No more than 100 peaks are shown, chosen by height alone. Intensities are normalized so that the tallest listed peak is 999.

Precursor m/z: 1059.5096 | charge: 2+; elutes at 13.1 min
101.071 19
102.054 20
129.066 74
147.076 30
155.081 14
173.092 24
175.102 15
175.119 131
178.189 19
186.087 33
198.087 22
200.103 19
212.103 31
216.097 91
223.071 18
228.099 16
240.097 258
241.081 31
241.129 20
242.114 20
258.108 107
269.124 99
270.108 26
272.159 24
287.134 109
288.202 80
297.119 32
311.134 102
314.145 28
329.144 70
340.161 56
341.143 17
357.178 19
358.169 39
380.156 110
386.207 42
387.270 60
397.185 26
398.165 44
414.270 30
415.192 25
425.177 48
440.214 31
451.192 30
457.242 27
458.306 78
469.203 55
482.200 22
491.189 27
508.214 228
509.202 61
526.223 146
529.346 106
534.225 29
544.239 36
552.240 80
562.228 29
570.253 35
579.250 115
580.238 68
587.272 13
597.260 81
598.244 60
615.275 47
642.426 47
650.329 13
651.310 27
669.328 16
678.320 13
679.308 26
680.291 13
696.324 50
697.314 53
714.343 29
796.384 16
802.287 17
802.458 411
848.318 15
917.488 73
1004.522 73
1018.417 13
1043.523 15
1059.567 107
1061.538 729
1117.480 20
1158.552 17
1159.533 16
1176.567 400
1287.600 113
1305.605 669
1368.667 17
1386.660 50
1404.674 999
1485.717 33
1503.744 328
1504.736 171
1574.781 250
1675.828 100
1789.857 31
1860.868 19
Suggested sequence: EQANTAVVEDGSDC[+57.0215]LAAVLR (prob. 0.99)
Modifications: carbamidomethylation on C14 | Chemical formula: C86H144N26O34S | Cleavages seen: 18 of 19 | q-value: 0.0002 | Observed mass: 2117.005 Da
Assigned peaks:
101.071 → immonium Q
102.054 → a_1
155.081 → internal TA-H2O
173.092 → internal TA
175.119 → y_1
186.087 → internal AN
198.087 → internal NT-H2O
200.103 → internal QA
216.097 → internal NT
240.097 → b_2-H2O
241.081 → b_2-NH3
258.108 → b_2
269.124 → internal ANT-H2O
272.159 → internal TAV
287.134 → internal ANT
288.202 → y_2
311.134 → b_3-H2O
314.145 → internal QAN
329.144 → b_3
358.169 → internal ANTA
387.270 → y_3
415.192 → internal QANT
425.177 → b_4-H2O
458.306 → y_4
526.223 → b_5-H2O
529.346 → y_5
544.239 → b_5
597.260 → b_6-H2O
598.244 → b_6-NH3
615.275 → b_6
642.426 → y_6
696.324 → b_7-H2O
697.314 → b_7-NH3
714.343 → b_7
796.384 → b_8-NH3
802.458 → y_7
917.488 → y_8
1004.522 → y_9
1043.523 → y_10-H2O
1061.538 → y_10
1158.552 → y_11-H2O
1159.533 → y_11-NH3
1176.567 → y_11
1287.600 → y_12-H2O
1305.605 → y_12
1386.660 → y_13-H2O
1404.674 → y_13
1503.744 → y_14
1504.736 → y_14 iso1
1574.781 → y_15
1675.828 → y_16
1789.857 → y_17

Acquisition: Sample conditions: material: cells. Peptides were generated by digestion with trypsin. Note that the instrument was Orbitrap Fusion Lumos.